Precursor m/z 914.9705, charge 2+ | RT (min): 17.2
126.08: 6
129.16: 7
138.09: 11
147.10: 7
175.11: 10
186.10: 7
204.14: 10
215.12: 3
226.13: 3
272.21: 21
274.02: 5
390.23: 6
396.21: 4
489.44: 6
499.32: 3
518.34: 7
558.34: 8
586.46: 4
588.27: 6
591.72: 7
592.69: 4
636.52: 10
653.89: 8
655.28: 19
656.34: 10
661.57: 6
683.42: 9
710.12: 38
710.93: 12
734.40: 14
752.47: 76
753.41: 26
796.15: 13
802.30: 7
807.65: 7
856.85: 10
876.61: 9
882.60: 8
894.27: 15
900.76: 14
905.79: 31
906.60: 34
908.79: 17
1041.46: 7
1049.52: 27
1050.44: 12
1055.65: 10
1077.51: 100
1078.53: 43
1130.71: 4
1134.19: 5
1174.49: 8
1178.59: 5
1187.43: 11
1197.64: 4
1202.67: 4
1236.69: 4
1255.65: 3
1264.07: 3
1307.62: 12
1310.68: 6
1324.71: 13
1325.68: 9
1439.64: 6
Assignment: AYMRNPSSAVPPPAGSVK (good)
Mods: none | Order not shown by the fragments: A1-R4, N5-V10, P13-A14, G15-V17
Labelled peaks: 1077.51 (b10), 752.47 (y8), 1078.53 (b10 13C), 905.79 (parent-18(2+)), 1049.52 (a10), 753.41 (y8 13C), 655.28 (y7), 734.40 (y8-18), 1307.62 (y14), 636.52 (b12(2+) or b5), 656.34 (y7 13C), 558.34 (y6), 1174.49 (b11), 129.16 (y1-18), 147.10 (y1), 802.30 (b7-18), 390.23 (y4), 1439.64 (b14)

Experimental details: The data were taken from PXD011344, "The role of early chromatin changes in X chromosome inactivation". Source species: Mus musculus. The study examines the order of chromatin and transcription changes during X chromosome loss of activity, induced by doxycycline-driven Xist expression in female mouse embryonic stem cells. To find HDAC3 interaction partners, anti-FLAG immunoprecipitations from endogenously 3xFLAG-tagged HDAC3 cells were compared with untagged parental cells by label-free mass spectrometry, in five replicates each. Recorded for this sample: strain: TX1072 female embryonic stem cell line or derived clone; material: embryonic stem cell nuclear extract; extract: anti-FLAG immunoprecipitation, on-bead digest. Proteolysis: trypsin. The peptide ions were fragmented by HCD; the mass spectrometer was Orbitrap Fusion. Expect fragment mass errors of up to 0.5 m/z.